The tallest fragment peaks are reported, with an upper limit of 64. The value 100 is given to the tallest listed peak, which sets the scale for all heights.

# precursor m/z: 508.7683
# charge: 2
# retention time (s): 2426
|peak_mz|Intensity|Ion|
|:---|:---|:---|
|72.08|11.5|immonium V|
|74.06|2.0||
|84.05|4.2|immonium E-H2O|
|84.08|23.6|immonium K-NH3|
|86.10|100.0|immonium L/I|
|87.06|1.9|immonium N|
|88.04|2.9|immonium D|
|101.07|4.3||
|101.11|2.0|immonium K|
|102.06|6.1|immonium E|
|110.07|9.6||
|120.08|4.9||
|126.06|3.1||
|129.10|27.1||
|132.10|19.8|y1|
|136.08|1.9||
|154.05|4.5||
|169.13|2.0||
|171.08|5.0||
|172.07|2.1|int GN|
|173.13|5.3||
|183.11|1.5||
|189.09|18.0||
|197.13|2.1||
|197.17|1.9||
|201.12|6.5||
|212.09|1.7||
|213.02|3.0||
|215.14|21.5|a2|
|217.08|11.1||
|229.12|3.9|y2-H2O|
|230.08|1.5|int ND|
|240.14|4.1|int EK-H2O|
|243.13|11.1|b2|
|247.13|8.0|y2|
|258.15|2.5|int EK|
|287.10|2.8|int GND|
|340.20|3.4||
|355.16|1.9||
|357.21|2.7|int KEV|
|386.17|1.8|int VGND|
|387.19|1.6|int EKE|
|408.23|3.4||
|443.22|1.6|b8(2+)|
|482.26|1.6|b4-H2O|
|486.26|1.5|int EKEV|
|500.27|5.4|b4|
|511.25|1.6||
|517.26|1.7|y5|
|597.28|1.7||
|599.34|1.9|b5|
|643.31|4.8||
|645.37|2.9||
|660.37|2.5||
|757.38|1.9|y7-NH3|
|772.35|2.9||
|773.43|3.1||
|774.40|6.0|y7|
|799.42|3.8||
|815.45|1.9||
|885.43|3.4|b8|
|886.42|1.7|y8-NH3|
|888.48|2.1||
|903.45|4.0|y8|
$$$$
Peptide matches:
- IEKEVGNDL	99%
Modifications: none
Precursor mass error: +3.4 ppm
Bond coverage: 6 of 8
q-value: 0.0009
Source protein: RAD50-interacting protein 1 (RINT1, Q6NUQ1)
Residues: 60-68
Taxon: Homo sapiens
Neutral mass: 1015.522 Da

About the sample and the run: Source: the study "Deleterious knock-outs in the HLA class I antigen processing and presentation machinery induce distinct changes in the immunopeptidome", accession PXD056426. Derived from Homo sapiens. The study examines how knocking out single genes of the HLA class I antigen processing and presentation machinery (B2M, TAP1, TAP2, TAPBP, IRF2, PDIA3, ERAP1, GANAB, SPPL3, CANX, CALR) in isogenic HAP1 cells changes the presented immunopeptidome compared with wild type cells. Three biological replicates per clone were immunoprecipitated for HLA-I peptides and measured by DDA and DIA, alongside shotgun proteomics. Experimental condition: strain: HAP1; material: cultured cells; extract: HLA class I immunopeptides (W6/32 immunoprecipitation). No protease was used to prepare these peptides. Mass spectrometer: Q Exactive HF. Fragmentation method: HCD.